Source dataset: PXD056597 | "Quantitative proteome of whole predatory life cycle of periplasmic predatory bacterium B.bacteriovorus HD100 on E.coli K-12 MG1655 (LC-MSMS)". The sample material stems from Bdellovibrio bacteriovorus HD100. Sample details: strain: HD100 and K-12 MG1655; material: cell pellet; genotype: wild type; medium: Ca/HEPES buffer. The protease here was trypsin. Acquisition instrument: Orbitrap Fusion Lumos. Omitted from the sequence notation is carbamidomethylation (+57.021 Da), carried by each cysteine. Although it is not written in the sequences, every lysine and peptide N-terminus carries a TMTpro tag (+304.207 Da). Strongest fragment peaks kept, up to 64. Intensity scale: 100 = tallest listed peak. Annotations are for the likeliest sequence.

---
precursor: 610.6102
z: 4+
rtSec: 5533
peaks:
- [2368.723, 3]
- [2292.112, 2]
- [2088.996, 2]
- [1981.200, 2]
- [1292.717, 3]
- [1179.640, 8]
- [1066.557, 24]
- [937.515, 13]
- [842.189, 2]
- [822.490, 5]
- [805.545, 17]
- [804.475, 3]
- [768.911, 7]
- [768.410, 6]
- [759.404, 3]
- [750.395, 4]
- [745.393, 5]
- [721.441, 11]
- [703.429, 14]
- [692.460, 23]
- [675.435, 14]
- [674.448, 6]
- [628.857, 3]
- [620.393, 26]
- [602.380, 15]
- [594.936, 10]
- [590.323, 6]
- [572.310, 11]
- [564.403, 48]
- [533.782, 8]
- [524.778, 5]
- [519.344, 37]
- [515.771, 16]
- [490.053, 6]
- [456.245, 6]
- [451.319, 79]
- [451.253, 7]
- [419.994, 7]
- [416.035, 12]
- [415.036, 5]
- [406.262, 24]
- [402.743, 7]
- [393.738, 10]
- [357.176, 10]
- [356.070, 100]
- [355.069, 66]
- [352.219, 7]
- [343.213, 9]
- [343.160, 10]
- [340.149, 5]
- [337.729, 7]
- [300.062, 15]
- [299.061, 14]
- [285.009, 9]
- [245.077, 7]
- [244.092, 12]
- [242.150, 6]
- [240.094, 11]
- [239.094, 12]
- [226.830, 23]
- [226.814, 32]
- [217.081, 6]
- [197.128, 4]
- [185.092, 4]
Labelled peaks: 217.081 (int(TD)), 242.150 (int(IQ)), 244.092 (int(NE)), 245.077 (int(DE)), 343.160 (int(NEV)), 357.176 (int(LNE)), 406.262 (b(1)), 451.319 (y(1)), 456.245 (int(LNEV)), 519.344 (b(2)), 564.403 (y(2)), 602.380 (b(3)-H2O), 620.393 (b(3)), 674.448 (y(3)-H2O), 675.435 (y(3)-NH3), 692.460 (y(3)), 703.429 (b(4)-H2O), 721.441 (b(4)), 804.475 (b(5)-H2O), 805.545 (y(4)), 822.490 (b(5)), 937.515 (b(6)), 1066.557 (b(7)), 1179.640 (b(8)), 1292.717 (b(9))
Match: TITTTDELLNEVIQLK 0.99
PTMs: only the fixed ones
Precursor error: -0.5 ppm
Cleavages seen: 13 of 15
Protein: Flagellar hook protein FlgE (flgE, Q6MHY9)
Position in protein: 411-426
Organism: Bdellovibrio bacteriovorus
Order taken from the database: N10-V12